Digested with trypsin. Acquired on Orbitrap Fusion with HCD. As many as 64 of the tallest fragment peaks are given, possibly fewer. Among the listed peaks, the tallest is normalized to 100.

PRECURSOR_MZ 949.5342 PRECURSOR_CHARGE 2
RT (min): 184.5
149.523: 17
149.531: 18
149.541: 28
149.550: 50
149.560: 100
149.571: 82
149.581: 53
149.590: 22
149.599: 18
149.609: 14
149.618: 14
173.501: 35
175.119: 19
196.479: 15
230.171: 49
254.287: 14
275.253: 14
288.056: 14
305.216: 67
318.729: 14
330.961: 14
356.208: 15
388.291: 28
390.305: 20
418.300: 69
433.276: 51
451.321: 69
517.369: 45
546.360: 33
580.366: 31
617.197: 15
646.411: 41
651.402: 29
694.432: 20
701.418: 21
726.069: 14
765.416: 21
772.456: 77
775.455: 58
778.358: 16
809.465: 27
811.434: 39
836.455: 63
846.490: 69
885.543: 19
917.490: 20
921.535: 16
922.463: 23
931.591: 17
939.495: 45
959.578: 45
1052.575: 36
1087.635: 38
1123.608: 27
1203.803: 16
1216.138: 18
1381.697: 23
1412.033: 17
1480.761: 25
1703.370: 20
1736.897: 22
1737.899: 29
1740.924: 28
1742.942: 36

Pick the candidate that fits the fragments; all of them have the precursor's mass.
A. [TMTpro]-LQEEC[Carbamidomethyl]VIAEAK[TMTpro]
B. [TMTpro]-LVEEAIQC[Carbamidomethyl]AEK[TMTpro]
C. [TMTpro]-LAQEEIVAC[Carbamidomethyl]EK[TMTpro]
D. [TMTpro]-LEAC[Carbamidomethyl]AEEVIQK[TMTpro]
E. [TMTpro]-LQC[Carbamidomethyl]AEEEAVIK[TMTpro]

Answer: B, [TMTpro]-LVEEAIQC[Carbamidomethyl]AEK[TMTpro]. b and y ions with a match: 5 for A, 16 for B, 6 for C, 3 for D and 4 for E.

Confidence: 0.99
Annotation: 305.216 whole tag; 390.305 a1; 418.300 b1; 451.321 y1; 517.369 b2; 580.366 y2; 646.411 b3; 651.402 y3; 775.455 b4; 811.434 y4; 846.490 b5; 922.463 y5-NH3; 939.495 y5; 959.578 b6; 1052.575 y6; 1087.635 b7; 1123.608 y7; 1381.697 y9; 1480.761 y10